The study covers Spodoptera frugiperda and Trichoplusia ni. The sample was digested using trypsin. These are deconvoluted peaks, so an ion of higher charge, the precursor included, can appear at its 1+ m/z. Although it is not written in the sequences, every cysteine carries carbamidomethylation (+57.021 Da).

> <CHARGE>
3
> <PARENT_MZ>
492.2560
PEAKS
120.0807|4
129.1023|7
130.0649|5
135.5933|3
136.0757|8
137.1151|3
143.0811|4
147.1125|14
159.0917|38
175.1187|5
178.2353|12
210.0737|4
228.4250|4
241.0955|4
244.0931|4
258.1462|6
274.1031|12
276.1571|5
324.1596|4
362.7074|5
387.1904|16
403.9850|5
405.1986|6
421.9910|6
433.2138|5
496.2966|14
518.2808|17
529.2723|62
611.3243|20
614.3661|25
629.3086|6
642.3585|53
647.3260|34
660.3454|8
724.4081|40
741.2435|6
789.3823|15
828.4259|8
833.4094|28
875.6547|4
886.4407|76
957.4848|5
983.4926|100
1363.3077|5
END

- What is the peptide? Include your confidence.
  TREAALWELEEK, almost certain

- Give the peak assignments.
  129.10  y1-H2O
143.08  int AA
147.11  y1
159.09  imm. W
258.15  y2-H2O
276.16  y2
324.16  y5++
387.19  y3-H2O
405.20  y3
518.28  y4
529.27  b5
614.37  a6
629.31  y5-H2O
642.36  b6
647.33  y5
828.43  b7
833.41  y6
957.48  b8

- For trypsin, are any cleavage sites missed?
  missed=1; after R2.

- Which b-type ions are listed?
  b5, b6, b7 and b8.

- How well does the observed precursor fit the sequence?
  Taking 492.2561 as the calculated m/z, the error equals -0.1 ppm.

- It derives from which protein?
  Serine/threonine-protein kinase 10 isoform X1 (LOC118278555, A0A9R0F5H2, Spodoptera frugiperda), residues 1140 to 1151; number of other genes with the same peptide: 1.